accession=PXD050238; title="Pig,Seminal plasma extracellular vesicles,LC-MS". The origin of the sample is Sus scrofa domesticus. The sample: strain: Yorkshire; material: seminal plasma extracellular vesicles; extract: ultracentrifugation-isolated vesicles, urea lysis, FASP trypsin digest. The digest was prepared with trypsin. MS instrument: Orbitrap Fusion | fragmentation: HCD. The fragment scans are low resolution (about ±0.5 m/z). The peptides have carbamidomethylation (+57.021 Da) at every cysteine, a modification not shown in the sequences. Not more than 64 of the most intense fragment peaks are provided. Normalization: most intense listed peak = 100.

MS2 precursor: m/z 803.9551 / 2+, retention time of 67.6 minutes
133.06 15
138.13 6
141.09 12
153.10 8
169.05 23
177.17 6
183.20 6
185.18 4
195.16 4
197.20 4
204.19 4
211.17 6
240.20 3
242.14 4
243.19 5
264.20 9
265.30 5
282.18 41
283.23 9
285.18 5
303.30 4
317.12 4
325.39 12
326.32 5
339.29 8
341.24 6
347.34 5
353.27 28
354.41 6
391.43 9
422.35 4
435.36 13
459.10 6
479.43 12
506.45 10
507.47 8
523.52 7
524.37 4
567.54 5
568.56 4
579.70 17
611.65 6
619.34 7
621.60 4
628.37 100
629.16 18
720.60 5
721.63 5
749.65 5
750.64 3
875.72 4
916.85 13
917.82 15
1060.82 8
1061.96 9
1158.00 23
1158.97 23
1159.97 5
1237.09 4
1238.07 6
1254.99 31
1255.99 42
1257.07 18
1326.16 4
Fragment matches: y3 +LFR = 435.36; y4 +A = 506.45; y5 +N(+0.98) = 621.60; y6 +V = 720.60; y8 +PV = 916.85; y8^2 = 459.10; y10 +GS = 1060.82; y11 +P = 1158.00; y11^2 = 579.70; y12 +P = 1254.99; b2 +AP = 169.05; b3 +L = 282.18; b4 +A = 353.27; b3-H2O = 264.20; a2 = 141.09; a4 = 325.39; a5 = 422.35; b4 13C = 354.41
What it could be: {"APLAPPGSPVVN(+0.98)ALFR": "probable, 95%"}
Modified residues: deamidation on N12; Theoretical neutral mass: 1605.8879 Da; Precursor error: +4.8 ppm; Matched intensity: 37%; Bond coverage: 10 of 15; Source protein: Inositol-3-phosphate synthase 1 (ISYNA1, A0A0B8RVT0); Residues: 466-481; Observed mass: 1605.896 Da; Stretches of unproven order: A1-P2, G7-S8, P9-V10, L14-R16